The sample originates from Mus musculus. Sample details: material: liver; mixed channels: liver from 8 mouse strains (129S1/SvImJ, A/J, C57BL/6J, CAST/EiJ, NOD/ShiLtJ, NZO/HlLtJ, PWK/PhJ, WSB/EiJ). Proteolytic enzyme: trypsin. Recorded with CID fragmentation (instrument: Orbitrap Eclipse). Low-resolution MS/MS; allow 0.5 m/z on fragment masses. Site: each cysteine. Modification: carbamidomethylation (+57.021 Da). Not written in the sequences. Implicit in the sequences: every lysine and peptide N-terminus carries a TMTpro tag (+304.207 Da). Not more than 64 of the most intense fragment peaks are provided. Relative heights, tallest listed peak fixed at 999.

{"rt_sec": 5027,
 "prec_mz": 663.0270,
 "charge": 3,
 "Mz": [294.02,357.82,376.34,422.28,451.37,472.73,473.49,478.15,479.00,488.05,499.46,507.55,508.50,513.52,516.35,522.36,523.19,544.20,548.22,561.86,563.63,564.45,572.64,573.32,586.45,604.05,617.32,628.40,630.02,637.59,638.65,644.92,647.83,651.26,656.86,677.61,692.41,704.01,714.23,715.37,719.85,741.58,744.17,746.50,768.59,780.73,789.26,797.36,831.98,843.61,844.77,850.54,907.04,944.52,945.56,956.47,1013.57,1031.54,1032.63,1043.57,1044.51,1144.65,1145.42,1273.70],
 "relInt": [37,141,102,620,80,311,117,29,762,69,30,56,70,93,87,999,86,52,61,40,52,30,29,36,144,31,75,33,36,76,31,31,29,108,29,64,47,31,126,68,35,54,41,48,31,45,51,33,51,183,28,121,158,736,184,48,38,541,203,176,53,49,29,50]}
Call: APLQELSPTEEEALR
Certainty: 99%
Other possibilities: none
PTMs: only the fixed ones
Formula: C80[13C]7H144N20[15N]2O30
Precursor error: -0.1 ppm
Cleavages seen: 10 of 14
From protein: 4-hydroxy-2-oxoglutarate aldolase, mitochondrial (Hoga1, Q9DCU9)
Order taken from the database: P2-L3, P8-T9, E11-A13
Fragment assignments:
* 617.32 = y5
* 746.50 = y6
* 944.52 = y8
* 472.73 = y8^2
* 1031.54 = y9
* 516.35 = y9^2
* 1144.65 = y10
* 1273.70 = y11
* 637.59 = y11^2
* 376.34 = b1
* 586.45 = b3
* 357.82 = b4^2
* 843.61 = b5
* 422.28 = b5^2
* 479.00 = b6^2
* 1043.57 = b7
* 522.36 = b7^2
* 850.54 = b13^2
* 907.04 = b14^2
* 513.52 = b7-H2O^2
* 844.77 = b5 M+1
* 945.56 = y8 M+1
* 1032.63 = y9 M+1
* 1044.51 = b7 M+1